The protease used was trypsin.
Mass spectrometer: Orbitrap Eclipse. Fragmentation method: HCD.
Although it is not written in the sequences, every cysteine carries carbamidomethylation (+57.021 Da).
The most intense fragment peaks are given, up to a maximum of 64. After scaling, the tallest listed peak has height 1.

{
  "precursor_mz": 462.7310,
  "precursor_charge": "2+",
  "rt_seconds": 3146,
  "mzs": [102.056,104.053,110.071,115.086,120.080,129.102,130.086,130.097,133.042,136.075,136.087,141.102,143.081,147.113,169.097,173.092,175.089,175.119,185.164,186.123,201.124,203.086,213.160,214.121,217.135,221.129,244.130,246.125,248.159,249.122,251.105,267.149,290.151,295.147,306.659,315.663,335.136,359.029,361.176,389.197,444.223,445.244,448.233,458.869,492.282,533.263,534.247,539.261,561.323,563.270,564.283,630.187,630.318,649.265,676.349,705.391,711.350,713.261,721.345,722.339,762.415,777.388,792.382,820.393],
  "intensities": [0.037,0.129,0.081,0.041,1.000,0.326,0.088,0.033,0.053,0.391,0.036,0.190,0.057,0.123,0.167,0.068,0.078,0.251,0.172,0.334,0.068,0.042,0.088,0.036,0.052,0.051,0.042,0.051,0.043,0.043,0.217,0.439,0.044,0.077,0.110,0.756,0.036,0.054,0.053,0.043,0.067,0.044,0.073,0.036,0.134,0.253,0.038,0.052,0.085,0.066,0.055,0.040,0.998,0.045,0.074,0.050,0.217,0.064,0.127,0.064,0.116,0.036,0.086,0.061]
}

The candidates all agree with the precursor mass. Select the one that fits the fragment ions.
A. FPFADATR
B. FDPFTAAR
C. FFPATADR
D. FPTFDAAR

C, sequence FFPATADR. Matching the b and y ions to the spectrum gives 4 for A, 3 for B, 9 for C and 4 for D.

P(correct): 99%
Fragment assignments: 120.08 [immonium F] | 141.10 [internal-PA-CO] | 169.10 [internal-PA] | 173.09 [internal-AT] | 175.12 [y1] | 244.13 [internal-ATA] | 267.15 [a2] | 290.15 [y2] | 295.15 [b2] | 306.66 [y6-H2O++] | 315.66 [y6++] | 389.20 [y7++] | 444.22 [y4-H2O] | 533.26 [y5] | 564.28 [b5] | 630.32 [y6] | 777.39 [y7]